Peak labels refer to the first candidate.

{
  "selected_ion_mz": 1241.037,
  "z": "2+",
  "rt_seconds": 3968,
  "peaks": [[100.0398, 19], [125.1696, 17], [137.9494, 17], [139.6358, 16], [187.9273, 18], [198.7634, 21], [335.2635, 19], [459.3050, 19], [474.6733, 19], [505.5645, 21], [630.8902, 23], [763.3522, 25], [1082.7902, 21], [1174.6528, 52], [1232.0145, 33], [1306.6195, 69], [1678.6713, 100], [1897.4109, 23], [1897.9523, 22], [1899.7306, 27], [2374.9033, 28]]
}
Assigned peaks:
763.3522 → y9
1232.0145 → parent-H2O++
1678.6713 → y18
ID: GFNIGGEKPPGDDDMGMSSSSGPGGK [0.60]; alternatively something else [0.40]
Neutral mass: 2480.059 Da

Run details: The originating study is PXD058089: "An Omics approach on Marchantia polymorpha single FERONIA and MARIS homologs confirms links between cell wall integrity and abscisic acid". Sampled organism(s): Marchantia polymorpha. Enzymatic digestion was performed using trypsin. MS instrument: Q Exactive Plus | fragmentation: HCD.